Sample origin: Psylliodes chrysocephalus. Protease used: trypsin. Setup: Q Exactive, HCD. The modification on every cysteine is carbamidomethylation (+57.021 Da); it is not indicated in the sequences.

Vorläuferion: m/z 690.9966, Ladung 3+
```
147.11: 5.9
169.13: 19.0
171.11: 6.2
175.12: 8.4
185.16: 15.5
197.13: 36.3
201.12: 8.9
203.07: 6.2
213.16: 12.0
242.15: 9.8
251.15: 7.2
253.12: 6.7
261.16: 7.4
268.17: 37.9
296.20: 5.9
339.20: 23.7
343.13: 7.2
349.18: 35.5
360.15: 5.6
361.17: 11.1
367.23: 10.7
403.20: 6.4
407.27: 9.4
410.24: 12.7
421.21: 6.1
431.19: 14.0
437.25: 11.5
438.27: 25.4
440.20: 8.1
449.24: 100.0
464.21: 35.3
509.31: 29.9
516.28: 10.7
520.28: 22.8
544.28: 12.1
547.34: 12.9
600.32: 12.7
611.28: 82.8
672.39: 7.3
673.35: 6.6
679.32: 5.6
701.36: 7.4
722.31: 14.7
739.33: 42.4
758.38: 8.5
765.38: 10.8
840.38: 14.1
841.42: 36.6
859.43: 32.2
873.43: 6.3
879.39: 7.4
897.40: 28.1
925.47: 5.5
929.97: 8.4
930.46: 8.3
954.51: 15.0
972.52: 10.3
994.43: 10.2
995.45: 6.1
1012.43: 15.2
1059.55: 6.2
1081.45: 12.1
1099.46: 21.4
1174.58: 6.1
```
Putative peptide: VTVHYTGTLSDGTQFDSSR 99%
PTMs: none
Mass error: +1.2 ppm
Matched intensity: 49%
Bond coverage: 15 of 18
Species: Psylliodes chrysocephalus
What each peak is: 175.12 (y1); 201.12 (b2); 203.07 (internal-SD); 349.18 (y3); 361.17 (y6-H2O++); 421.21 (b8-H2O++); 437.25 (b4); 440.20 (y8-H2O++); 464.21 (y4); 600.32 (b5); 611.28 (y5); 701.36 (b6); 722.31 (y6-NH3); 739.33 (y6); 758.38 (b7); 840.38 (y7); 841.42 (b8-H2O); 859.43 (b8); 879.39 (y8-H2O); 897.40 (y8); 954.51 (b9-H2O); 972.52 (b9); 994.43 (y9-H2O); 1012.43 (y9); 1059.55 (b10); 1081.45 (y10-H2O); 1099.46 (y10); 1174.58 (b11)